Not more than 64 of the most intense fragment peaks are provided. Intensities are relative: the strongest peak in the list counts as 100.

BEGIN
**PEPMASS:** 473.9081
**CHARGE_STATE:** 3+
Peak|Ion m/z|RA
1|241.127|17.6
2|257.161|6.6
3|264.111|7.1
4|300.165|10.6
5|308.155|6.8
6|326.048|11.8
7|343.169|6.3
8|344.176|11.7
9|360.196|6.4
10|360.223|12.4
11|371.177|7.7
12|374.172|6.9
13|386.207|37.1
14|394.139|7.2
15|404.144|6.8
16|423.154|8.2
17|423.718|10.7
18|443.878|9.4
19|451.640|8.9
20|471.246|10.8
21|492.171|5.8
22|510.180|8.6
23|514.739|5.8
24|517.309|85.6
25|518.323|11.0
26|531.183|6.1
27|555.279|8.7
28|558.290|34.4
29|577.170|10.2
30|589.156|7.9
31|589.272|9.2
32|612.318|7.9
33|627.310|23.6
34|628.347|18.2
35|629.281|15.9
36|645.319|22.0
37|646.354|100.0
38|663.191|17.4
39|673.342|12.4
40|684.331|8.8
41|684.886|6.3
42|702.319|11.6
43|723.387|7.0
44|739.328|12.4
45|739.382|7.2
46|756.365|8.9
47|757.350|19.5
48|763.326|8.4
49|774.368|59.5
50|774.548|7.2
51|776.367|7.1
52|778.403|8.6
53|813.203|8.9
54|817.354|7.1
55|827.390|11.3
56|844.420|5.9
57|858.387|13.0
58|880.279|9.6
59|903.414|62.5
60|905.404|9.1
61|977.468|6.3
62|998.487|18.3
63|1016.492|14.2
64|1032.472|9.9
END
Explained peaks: 517.31 y4, 646.35 y5 +E, 977.47 y8 +DSE, 558.29 b5, 645.32 b6 +S, 774.37 b7 +E, 903.41 b8 +E, 1016.49 b9 +L, 386.21 y3-H2O, 628.35 y5-H2O, 844.42 y7-H2O, 627.31 b6-H2O, 756.37 b7-H2O, 757.35 b7-NH3, 998.49 b9-H2O, 404.14 NSDS internal
Best match: KINSDSEELTQR
Match probability: 99%
Other candidates: n/a
Molecular formula: C57H98N18O24
Calculated monoisotopic mass: 1418.7001 Da
Matched intensity: 54%
Bonds covered: 6 of 11
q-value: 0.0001
Taxon: Homo sapiens
Neutral mass: 1418.702 Da
Residues the ladder does not order: K1-S4, T10-R12

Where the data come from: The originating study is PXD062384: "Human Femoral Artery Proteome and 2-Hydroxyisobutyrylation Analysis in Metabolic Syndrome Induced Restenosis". Species of origin: Homo sapiens. Digestion was done with trypsin. Recorded on timsTOF Pro. Peaks come from MaxQuant's processed lists, in which most multiply charged fragments are given as 1+.